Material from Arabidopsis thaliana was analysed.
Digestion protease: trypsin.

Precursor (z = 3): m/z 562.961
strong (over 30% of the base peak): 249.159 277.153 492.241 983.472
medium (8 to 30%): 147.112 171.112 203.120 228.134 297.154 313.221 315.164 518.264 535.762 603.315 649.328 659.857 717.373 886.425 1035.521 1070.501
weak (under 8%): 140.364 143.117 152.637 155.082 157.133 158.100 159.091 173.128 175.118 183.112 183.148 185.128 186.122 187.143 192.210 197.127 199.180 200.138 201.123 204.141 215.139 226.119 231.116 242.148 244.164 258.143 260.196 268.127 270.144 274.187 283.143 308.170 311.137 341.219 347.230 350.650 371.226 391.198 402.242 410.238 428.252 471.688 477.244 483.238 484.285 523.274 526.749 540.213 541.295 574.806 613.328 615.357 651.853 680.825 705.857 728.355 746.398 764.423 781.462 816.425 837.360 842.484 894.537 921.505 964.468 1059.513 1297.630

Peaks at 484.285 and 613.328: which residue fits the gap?
The two peaks differ by 129.043; this matches glutamate (E), residue mass 129.043.

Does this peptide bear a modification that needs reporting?
No, there is none to report.

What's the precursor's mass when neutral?
1685.861 Da = 3 × (m/z − 1.00728).

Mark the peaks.
147.112 y1 +K, 260.196 y2 +L, 347.230 y3 +S, 484.285 y4 +H, 613.328 y5 +E, 728.355 y6 +D, 886.425 y8 +GT, 983.472 y9 +P, 492.241 y9^2, 1070.501 y10 +S, 535.762 y10^2, 1297.630 y13 +GGL, 705.857 y14^2 +I, 277.153 b2 +LY, 483.238 y9-H2O^2, 526.749 y10-H2O^2, 249.159 a2, 143.117 IG-CO internal, 155.082 PG internal, 171.112 IG internal, 173.128 LS-CO internal, 183.112 LS-H2O internal, 201.123 LS internal, 228.134 IGG internal, 258.143 GLS internal, 315.164 GGLS internal, 341.219 IGGL internal, 391.198 YIGG internal

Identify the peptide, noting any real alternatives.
{"LYIGGLSPGTDEHSLK": "99%"}

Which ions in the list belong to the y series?
y1, y2, y3, y4, y5, y6, y8, y9, y10, y13 and y14.

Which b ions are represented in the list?
b2.

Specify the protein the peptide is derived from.
Small ribosomal subunit protein uS19m (RPS19, P39697), residues 33 to 48.